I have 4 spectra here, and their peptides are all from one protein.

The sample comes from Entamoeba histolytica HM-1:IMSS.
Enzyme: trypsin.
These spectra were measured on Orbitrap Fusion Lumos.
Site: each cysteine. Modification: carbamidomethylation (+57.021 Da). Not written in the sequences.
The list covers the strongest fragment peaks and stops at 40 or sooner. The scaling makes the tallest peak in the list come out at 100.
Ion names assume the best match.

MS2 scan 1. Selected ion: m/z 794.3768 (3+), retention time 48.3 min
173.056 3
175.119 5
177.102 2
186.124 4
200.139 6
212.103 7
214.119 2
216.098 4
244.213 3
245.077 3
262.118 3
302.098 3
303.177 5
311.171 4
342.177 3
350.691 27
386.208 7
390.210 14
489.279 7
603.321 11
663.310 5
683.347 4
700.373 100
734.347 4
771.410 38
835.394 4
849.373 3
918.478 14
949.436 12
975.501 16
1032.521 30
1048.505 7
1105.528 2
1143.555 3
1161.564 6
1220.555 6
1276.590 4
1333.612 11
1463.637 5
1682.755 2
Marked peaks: [(175.119, "y1"), (303.177, "y3"), (390.210, "y4"), (489.279, "y5"), (603.321, "y6"), (700.373, "y7"), (350.691, "y7++"), (771.410, "y8"), (386.208, "y8++"), (918.478, "y9"), (975.501, "y10"), (1032.521, "y11"), (1161.564, "y12"), (1276.590, "y13"), (1333.612, "y14"), (200.139, "b2"), (663.310, "b6"), (734.347, "b7"), (835.394, "b8"), (949.436, "b9"), (1048.505, "b10"), (1105.528, "b11"), (1220.555, "b12"), (1463.637, "b15"), (683.347, "y7-NH3"), (342.177, "y7-NH3++"), (1143.555, "y12-H2O"), (173.056, "int. GD"), (186.124, "int. NV-CO"), (212.103, "int. PN"), (214.119, "int. NV"), (216.098, "int. TN"), (245.077, "int. DE"), (262.118, "int. GGF"), (302.098, "int. GDE"), (311.171, "int. PNV")]
ID: AKYGQDATNVGDEGGFAPNVSGAR (prob. 0.99)

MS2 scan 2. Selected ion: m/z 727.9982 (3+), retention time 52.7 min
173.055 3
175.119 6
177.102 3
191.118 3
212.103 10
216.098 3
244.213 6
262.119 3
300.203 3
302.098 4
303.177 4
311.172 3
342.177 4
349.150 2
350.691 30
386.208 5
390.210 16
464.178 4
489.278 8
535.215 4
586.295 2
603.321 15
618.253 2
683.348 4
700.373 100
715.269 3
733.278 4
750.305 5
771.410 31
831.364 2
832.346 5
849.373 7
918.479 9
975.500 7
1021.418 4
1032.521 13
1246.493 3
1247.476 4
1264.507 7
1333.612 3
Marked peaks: [(175.119, "y1"), (303.177, "y3"), (390.210, "y4"), (489.278, "y5"), (603.321, "y6"), (700.373, "y7"), (350.691, "y7++"), (771.410, "y8"), (386.208, "y8++"), (918.479, "y9"), (975.500, "y10"), (1032.521, "y11"), (1333.612, "y14"), (349.150, "b3"), (464.178, "b4"), (535.215, "b5"), (750.305, "b7"), (849.373, "b8"), (1021.418, "b10"), (1264.507, "b13"), (586.295, "y6-NH3"), (683.348, "y7-NH3"), (342.177, "y7-NH3++"), (618.253, "b6-H2O"), (733.278, "b7-NH3"), (831.364, "b8-H2O"), (832.346, "b8-NH3"), (1246.493, "b13-H2O"), (1247.476, "b13-NH3"), (173.055, "int. GD"), (212.103, "int. PN"), (216.098, "int. TN"), (262.119, "int. GGF"), (302.098, "int. GDE"), (311.172, "int. PNV")]
ID: YGQDATNVGDEGGFAPNVSGAR (prob. 0.99)

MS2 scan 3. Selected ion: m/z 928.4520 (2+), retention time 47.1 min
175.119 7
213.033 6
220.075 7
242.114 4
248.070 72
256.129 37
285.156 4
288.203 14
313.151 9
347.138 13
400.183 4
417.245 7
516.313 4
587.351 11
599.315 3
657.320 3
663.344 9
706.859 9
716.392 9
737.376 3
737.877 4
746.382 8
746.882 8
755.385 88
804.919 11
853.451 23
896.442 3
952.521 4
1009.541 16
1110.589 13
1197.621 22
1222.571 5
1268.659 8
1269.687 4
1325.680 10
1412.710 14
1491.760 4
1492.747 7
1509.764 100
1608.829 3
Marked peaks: [(175.119, "y1"), (288.203, "y2"), (417.245, "y3"), (516.313, "y4"), (587.351, "y5"), (716.392, "y6"), (853.451, "y7"), (952.521, "y8"), (1009.541, "y9"), (1110.589, "y10"), (1197.621, "y11"), (599.315, "y11++"), (1268.659, "y12"), (1325.680, "y13"), (663.344, "y13++"), (1412.710, "y14"), (706.859, "y14++"), (1509.764, "y15"), (755.385, "y15++"), (1608.829, "y16"), (804.919, "y16++"), (248.070, "b2"), (347.138, "b3"), (1491.760, "y15-H2O"), (1492.747, "y15-NH3"), (746.382, "y15-H2O++"), (220.075, "a2"), (242.114, "int. PSG"), (313.151, "int. PSGA"), (400.183, "int. PSGAS"), (746.882, "y15-H2O++ M+1")]
ID: SCVPSGASTGVHEAVELR (prob. 0.99)

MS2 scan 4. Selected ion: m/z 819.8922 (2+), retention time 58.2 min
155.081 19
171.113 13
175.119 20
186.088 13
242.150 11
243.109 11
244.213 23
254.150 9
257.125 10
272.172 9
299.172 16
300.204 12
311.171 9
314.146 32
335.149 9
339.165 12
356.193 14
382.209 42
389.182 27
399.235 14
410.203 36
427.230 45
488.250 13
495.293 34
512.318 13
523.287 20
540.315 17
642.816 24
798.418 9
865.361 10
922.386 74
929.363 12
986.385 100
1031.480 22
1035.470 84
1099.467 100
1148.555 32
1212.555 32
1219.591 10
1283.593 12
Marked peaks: [(175.119, "y1"), (335.149, "y2"), (929.363, "y7"), (986.385, "y8"), (1099.467, "y9"), (1212.555, "y10"), (1283.593, "y11"), (171.113, "b2"), (242.150, "b3"), (356.193, "b4"), (427.230, "b5"), (540.315, "b6"), (865.361, "y7-CH4SO"), (922.386, "y8-CH4SO"), (1035.470, "y9-CH4SO"), (1148.555, "y10-CH4SO"), (1219.591, "y11-CH4SO"), (339.165, "b4-NH3"), (410.203, "b5-NH3"), (523.287, "b6-NH3"), (399.235, "a5"), (512.318, "a6"), (186.088, "int. AN"), (243.109, "int. GAN"), (257.125, "int. ANA"), (299.172, "int. NAI"), (314.146, "int. GANA")]
ID: LGANAILGCSM(ox)SICR (prob. 0.99)

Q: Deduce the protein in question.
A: Enolase 1 (ENO, P51555).

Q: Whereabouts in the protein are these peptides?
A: SCVPSGASTGVHEAVELR (33-50), LGANAILGCSMSICR (104-118), AKYGQDATNVGDEGGFAPNVSGAR (196-219), YGQDATNVGDEGGFAPNVSGAR (198-219).

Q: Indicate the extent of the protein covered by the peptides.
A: The covered part amounts to 57 of 436 residues (13%).